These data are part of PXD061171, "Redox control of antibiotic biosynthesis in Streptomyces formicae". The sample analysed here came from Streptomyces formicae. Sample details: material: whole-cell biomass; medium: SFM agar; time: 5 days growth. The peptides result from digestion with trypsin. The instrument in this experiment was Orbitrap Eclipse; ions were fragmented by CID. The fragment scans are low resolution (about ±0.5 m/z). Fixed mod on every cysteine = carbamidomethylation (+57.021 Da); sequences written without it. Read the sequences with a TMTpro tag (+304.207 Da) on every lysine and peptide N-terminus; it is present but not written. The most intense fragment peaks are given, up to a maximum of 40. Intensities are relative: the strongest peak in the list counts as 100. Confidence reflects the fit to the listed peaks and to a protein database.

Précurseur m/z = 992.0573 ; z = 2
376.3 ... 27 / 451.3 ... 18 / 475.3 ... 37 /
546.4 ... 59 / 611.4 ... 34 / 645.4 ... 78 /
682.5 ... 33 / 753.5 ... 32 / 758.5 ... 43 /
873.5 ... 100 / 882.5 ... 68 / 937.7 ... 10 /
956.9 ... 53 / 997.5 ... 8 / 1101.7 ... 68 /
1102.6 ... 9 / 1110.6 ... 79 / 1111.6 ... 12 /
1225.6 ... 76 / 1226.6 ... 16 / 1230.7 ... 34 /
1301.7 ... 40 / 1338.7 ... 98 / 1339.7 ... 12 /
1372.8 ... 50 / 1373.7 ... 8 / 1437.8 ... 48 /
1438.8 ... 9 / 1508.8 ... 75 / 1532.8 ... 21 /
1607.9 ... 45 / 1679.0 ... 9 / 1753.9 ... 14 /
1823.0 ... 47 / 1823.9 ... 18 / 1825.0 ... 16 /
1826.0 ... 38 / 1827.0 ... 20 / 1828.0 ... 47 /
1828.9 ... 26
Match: AVAVIDLDEAACK
ID confidence: moderate, 80%
Alternatives: AVAVLDLDEAACK - very low, 20%
Peak labels (best match):
m/z 376.3: b(1)
m/z 451.3: y(1)
m/z 475.3: b(2)
m/z 546.4: b(3)
m/z 611.4: y(2)
m/z 645.4: b(4)
m/z 682.5: y(3)
m/z 753.5: y(4)
m/z 758.5: b(5)
m/z 873.5: b(6)
m/z 882.5: y(5)
m/z 997.5: y(6)
m/z 1101.7: b(8)
m/z 1102.6: b(8) iso1
m/z 1110.6: y(7)
m/z 1111.6: y(7) iso1
m/z 1225.6: y(8)
m/z 1226.6: y(8) iso1
m/z 1230.7: b(9)
m/z 1301.7: b(10)
m/z 1338.7: y(9)
m/z 1339.7: y(9) iso1
m/z 1372.8: b(11)
m/z 1373.7: b(11) iso1
m/z 1437.8: y(10)
m/z 1438.8: y(10) iso1
m/z 1508.8: y(11)
m/z 1532.8: b(12)
m/z 1607.9: y(12)